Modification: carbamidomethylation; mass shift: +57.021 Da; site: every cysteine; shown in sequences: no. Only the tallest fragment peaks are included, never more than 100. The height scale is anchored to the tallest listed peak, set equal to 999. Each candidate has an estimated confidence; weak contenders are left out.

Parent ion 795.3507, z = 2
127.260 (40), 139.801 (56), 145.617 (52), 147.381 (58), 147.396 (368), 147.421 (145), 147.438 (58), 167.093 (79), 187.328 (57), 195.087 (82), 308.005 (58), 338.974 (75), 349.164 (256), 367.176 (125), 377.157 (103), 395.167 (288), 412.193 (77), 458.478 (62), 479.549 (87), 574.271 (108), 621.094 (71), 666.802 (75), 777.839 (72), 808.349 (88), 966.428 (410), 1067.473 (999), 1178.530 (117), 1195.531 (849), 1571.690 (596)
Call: EAGHQTSAESW[Oxidation]GTGR
Chance of being right: 0.35
Measured neutral mass: 1588.687 Da
Annotation: 808.349 y7, 966.428 y9, 1067.473 y10, 1195.531 y11, 666.802 y12(2+), 395.167 b4, 574.271 y5-18, 377.157 b4-18, 167.093 int GH-28, 195.087 int GH

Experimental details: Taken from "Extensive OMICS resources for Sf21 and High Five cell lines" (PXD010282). The study's record names Spodoptera frugiperda and Trichoplusia ni. Recorded for this sample: strain: High Five; material: cells; extract: tryptic peptides, high pH reversed-phase prefractionated; method: MaxQuant Andromeda peak list, HCD FTMS. The digesting enzyme was trypsin. These are deconvoluted peaks, so an ion of higher charge, the precursor included, can appear at its 1+ m/z.